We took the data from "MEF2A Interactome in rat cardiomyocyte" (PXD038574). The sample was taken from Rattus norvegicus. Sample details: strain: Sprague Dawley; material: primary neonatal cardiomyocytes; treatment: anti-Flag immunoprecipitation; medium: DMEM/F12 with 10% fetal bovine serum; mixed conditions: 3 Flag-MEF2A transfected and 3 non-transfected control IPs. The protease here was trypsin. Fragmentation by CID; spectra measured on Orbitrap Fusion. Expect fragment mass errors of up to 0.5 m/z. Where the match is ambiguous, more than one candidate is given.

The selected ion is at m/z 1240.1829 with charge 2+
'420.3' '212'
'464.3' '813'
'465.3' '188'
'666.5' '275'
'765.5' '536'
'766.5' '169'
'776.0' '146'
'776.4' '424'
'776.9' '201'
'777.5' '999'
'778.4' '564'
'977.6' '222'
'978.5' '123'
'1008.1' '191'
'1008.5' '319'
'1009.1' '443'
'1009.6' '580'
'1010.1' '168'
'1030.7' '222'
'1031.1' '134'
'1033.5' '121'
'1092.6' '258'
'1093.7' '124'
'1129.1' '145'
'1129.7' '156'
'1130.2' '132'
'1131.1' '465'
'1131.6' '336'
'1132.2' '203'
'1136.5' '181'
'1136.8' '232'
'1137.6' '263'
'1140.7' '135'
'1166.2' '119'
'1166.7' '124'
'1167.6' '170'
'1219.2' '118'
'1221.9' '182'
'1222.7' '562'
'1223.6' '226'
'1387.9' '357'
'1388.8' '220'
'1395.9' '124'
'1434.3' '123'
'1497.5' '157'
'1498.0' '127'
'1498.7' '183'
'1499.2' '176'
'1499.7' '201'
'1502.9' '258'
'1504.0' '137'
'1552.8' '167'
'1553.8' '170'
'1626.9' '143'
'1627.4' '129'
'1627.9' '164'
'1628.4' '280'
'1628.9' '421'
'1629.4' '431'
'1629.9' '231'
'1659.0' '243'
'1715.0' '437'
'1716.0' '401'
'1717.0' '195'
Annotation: 420.3 b1, 666.5 b3, 765.5 b4, 766.5 b4 M+1, 977.6 b6, 978.5 b6 M+1, 1030.7 y12^2, 1092.6 b7, 1093.7 b7 M+1, 1387.9 y6, 1388.8 y6 M+1, 1502.9 y7, 1504.0 y7 M+1, 1715.0 y9, 1716.0 y9 M+1
Call: (+304.21)-DVFVPDDK(+304.21)EEFVK(+304.21) (0.90)
Modifications: an iTRAQ 8-plex tag on the N-terminus, an iTRAQ 8-plex tag on K8 and an iTRAQ 8-plex tag on K13
Monoisotopic mass: 2478.3774 Da
Precursor mass error: -10.6 ppm
Protein match: Myosin-7 (Myh7, P02564)
Protein's organism: Rattus norvegicus
Precursor neutral mass: 2478.351 Da
Residues the ladder does not order: V2-F3, P5-D6, K8-K13